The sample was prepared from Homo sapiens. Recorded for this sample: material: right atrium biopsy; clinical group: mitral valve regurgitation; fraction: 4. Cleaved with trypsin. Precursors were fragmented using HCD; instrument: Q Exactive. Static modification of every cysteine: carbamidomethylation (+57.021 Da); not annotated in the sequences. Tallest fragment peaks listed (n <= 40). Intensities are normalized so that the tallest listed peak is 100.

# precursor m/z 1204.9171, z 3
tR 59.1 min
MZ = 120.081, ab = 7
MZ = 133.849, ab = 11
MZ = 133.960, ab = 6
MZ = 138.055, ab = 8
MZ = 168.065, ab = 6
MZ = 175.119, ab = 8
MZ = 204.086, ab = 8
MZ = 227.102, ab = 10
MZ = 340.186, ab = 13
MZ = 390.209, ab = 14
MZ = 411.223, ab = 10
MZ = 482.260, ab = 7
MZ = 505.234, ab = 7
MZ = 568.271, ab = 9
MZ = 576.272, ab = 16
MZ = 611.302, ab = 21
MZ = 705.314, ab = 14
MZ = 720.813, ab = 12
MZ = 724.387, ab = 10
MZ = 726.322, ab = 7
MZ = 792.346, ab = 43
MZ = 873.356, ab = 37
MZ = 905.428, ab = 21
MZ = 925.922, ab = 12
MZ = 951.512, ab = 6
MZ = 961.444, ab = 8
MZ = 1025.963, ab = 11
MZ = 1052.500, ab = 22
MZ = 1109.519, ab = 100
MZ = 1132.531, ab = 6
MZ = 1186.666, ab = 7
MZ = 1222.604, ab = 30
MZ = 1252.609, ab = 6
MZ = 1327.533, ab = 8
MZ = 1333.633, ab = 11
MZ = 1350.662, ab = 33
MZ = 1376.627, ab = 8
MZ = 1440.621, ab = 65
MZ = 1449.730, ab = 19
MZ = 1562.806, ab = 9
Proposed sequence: HLSCDLM[Oxidation]PNENIPELAAELVQLGFISEADQSR, probability 99%
Modified residues: oxidation on M7
Elemental formula: C154H246N42O54S2
Error: +1.6 ppm
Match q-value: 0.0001
Source protein: Nuclear receptor-binding protein (NRBP1, Q9UHY1)
Position in protein: 475-506
Interpreted peaks: 1109.519 = y10, 1440.621 = b12, 792.346 = y7, 873.356 = b7, 1350.662 = y12, 1222.604 = y11, 1052.500 = y9, 611.302 = int. PELAAE, 905.428 = y8, 1449.730 = y13, 576.272 = y5, 390.209 = y3, 705.314 = y6, 340.186 = int. IPE, 720.813 = b12(2+), 925.922 = b16(2+), 1333.633 = y12-NH3, 1025.963 = b18(2+), 227.102 = int. PE, 411.223 = int. PELA, 1562.806 = y14, 568.271 = int. PNENI, 1327.533 = b11, 175.119 = y1, 1376.627 = b12-CH4SO, 961.444 = b17(2+), 505.234 = y4, 482.260 = int. PELAA, 726.322 = b6, 120.081 = imm(F), 1252.609 = b22(2+)